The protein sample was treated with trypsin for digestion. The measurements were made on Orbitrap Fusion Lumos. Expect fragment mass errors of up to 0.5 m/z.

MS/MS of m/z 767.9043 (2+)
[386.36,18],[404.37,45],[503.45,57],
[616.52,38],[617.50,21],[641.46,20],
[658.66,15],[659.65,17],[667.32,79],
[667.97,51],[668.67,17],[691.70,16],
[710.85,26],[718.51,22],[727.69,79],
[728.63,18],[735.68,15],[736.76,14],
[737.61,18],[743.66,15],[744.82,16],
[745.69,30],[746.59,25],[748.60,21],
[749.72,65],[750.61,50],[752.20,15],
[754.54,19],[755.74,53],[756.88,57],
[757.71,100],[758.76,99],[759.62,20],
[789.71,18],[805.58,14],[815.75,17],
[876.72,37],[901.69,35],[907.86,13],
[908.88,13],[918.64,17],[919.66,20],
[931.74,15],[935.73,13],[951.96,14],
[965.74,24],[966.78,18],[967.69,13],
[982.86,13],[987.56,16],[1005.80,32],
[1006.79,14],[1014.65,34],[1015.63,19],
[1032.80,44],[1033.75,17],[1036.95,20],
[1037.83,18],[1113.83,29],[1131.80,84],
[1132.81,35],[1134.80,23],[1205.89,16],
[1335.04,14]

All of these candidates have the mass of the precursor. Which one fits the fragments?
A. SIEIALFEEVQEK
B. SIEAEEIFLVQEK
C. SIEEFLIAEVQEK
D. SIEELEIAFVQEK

Option B, SIEAEEIFLVQEK. Matched b and y ions: 8 for A, 13 for B, 7 for C and 7 for D.

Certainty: firm, 99%
Peaks accounted for:
  404.37 y3
  503.45 y4
  616.52 y5
  876.72 y7
  1005.80 y8
  1134.80 y9
  1205.89 y10
  667.97 y11²⁺
  919.66 b8
  1032.80 b9
  1131.80 b10
  386.36 y3-H2O
  641.46 b6-H2O
  754.54 b7-H2O
  1014.65 b9-H2O
  1113.83 b10-H2O
  1006.79 y8 M+1
  1015.63 b9-H2O M+1
  1033.75 b9 M+1
  1132.81 b10 M+1